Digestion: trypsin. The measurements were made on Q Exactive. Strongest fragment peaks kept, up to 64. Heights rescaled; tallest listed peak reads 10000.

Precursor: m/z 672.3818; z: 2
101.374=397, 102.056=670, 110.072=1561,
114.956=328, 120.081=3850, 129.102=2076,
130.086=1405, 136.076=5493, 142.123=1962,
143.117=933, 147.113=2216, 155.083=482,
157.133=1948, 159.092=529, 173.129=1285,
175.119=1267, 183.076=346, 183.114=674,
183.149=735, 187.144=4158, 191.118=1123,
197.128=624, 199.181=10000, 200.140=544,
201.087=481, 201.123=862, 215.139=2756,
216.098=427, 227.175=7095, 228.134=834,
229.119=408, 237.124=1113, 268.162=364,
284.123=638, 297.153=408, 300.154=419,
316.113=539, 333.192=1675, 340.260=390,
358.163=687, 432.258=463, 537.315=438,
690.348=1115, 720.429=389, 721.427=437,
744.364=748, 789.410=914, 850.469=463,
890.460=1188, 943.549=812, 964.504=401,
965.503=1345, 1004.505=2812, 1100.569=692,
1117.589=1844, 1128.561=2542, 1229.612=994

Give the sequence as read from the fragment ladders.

Precursor: m/z 672.3818; charge: 2+; neutral mass: 1342.749 Da.

From a start of water plus a proton (19.018), the y ions read from the C-terminal end:
y1 147.113: +128.095 = K
y2 333.192: +186.079 = W
y3 432.258: +99.066 = V
y5 690.348: +258.090 = maybe E + E
y6 789.410: +99.062 = V
y7 890.460: +101.050 = T
y8 1004.505: +114.045 = N
y9 1117.589: +113.084 = L/I
MH+ minus the last y ion: 226.17 = maybe L/I + L/I

b ladder from the N-terminus, baseline proton = 1.007:
b2 227.175: +226.168 = maybe L/I + L/I
b3 340.260: +113.085 = L/I

The steps fix [gap 226.168]LNTV[gap 258.090]VWK, where a mass stands for residues that they leave open. Read L as L or I.

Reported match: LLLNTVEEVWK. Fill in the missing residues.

- LL: calculated 226.168, observed 226.168
- EE: calculated 258.085, observed 258.090
Total: 1342.750 Da calculated, 1342.749 Da from the precursor.

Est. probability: 0.99
Fragment ions:
102.056 immonium E
129.102 y1-H2O+
130.086 y1-NH3+
147.113 y1+
159.092 immonium W
199.181 a2+
227.175 b2+
333.192 y2+
340.260 b3+
358.163 internal VEE
432.258 y3+
690.348 y5+
789.410 y6+
890.460 y7+
1004.505 y8+
1100.569 y9-NH3+
1117.589 y9+